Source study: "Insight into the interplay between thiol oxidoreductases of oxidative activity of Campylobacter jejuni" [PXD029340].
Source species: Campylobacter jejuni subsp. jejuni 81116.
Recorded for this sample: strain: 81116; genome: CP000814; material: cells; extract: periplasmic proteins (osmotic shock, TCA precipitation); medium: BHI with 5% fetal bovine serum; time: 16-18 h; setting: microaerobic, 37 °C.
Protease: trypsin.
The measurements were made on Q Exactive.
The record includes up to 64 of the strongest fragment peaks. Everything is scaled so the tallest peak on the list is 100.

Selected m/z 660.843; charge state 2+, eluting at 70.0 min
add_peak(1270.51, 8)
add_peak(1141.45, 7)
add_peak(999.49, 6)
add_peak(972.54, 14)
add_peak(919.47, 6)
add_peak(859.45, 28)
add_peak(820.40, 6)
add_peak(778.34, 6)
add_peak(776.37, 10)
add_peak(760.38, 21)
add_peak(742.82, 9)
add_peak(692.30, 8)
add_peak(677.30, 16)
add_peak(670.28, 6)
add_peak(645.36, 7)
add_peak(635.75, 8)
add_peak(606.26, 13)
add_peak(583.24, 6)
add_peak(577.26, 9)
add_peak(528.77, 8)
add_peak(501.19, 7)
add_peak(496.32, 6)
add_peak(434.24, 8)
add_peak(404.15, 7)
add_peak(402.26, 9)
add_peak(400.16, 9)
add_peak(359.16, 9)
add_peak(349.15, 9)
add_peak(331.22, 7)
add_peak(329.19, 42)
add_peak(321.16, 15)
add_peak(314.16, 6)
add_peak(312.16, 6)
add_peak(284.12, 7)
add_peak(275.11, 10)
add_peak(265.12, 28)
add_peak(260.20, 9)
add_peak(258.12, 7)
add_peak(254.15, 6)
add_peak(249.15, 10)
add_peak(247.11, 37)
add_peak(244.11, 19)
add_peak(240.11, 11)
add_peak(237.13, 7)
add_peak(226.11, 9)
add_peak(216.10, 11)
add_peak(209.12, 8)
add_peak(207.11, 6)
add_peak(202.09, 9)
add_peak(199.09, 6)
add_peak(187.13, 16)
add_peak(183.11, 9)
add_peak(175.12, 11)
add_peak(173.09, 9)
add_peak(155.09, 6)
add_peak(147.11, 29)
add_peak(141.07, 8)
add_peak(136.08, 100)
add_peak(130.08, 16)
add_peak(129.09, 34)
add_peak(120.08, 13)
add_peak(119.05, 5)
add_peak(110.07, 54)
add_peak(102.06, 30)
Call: GGAYLVDQDAALK
ID confidence: almost certain
Alternatives: none found
Mods: none | Explained intensity: 26% | Backbone bonds with an ion: 6 of 12 | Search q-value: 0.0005 | Measured neutral mass: 1319.671 Da | Order taken from the database: G1-Y4, Q8-A11
Assigned peaks:
147.11 y1+ +K
260.20 y2+ +L
645.36 y6+
760.38 y7+ +D
859.45 y8+ +V
972.54 y9+ +L
349.15 b4+
321.16 a4+
136.08 Y immonium